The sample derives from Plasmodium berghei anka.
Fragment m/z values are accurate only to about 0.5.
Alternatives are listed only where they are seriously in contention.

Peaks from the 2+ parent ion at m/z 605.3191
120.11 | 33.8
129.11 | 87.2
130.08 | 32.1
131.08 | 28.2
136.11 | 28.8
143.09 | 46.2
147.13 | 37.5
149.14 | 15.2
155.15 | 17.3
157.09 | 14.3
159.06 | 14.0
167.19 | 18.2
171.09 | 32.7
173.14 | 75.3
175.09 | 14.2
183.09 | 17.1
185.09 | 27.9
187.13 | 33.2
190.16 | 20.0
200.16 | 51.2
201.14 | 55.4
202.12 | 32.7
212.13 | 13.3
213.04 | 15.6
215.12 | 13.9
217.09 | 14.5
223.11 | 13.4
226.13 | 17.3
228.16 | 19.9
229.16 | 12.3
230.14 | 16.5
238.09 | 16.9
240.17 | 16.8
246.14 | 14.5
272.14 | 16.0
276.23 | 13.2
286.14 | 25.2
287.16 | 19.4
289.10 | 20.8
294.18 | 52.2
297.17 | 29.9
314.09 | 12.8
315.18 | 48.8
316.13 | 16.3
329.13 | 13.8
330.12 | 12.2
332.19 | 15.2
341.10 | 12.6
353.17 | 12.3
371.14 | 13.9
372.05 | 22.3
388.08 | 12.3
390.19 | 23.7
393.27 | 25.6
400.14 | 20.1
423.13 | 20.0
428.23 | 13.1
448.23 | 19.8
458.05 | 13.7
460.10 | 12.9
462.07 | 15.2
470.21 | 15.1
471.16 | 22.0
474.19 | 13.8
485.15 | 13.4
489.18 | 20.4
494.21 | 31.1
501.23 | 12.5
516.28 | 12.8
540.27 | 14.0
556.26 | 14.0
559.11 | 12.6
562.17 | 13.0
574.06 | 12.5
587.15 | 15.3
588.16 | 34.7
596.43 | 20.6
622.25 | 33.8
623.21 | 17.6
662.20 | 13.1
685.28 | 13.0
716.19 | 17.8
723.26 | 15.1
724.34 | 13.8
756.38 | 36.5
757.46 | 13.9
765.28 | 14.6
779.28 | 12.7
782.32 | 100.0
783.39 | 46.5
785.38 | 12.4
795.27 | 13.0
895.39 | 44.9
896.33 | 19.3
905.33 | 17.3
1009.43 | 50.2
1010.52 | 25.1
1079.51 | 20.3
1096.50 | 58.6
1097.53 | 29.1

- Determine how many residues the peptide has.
  10 residues in total.

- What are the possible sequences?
  ISNLC[Carbamidomethyl]QTVFK
Estimated probability: 99%
Could also be: none close

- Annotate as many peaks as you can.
  782.32 → y6
129.11 → y1-H2O
173.14 → a2
1096.50 → y9
201.14 → b2
294.18 → y2
1009.43 → y8
315.18 → b3
783.39 → y6 13C
895.39 → y7
147.13 → y1
588.16 → b5
120.11 → F immonium
622.25 → y5
494.21 → y4
297.17 → b3-H2O
1097.53 → y9 13C
393.27 → y3
1010.52 → y8 13C
596.43 → prec-H2O^2
1079.51 → y9-NH3
448.23 → y7^2
896.33 → y7 13C
716.19 → b6
623.21 → y5 13C
183.09 → b2-H2O
765.28 → y6-NH3
428.23 → b4

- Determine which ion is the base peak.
  m/z 782.32 is y6: the last 6 residues (CQTVFK), charge 1+.

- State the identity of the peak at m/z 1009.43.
  The ion y8 gives the peak at m/z 1009.43; it corresponds to the last 8 residues (NLCQTVFK), charge 1+.

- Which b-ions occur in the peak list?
  b2, b3, b4, b5 and b6.